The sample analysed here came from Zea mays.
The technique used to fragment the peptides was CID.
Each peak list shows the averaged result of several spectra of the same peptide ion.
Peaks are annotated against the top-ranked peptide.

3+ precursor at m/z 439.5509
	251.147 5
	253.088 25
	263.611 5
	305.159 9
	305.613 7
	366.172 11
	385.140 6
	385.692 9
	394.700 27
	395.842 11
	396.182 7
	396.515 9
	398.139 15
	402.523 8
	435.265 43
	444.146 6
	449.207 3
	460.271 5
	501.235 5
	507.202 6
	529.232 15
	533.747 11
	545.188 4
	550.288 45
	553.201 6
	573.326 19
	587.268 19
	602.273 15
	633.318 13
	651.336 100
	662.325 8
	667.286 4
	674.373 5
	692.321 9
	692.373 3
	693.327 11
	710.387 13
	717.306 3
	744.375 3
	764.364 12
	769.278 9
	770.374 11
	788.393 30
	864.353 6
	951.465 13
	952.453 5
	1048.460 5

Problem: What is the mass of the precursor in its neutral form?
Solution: Take the m/z, subtract 1.00728, multiply what remains by 3, and you get 1315.631 Da.

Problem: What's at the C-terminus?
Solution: It is arginine (R).

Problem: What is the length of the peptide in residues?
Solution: It has 10 residues.

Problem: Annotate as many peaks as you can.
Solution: y(3) +LFR 435.265; y(4) +D 550.288; y(5) +T 651.336; y(6) +H 788.393; y(6)(2+) 394.700; y(8)(2+) +DY 533.747; y(9)(2+) +H 602.273; b(2) +LH 251.147; b(3) +D 366.172; b(4) +Y 529.232; y(2)-17 305.159; y(6)-18 770.374; y(6)-18(2+) 385.692; y(8)-18 1048.460; b(7)-18 864.353; a(4) 501.235; internal HD 253.088; internal HDYH 553.201

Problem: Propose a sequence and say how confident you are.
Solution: LHDYHTDLFR - 99%

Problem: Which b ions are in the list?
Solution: b2, b3 and b4.

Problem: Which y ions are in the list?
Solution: y3, y4, y5, y6, y8 and y9.

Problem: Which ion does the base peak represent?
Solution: The ion y(5) gives the peak at m/z 651.336; it corresponds to the last 5 residues (TDLFR), charge 1+.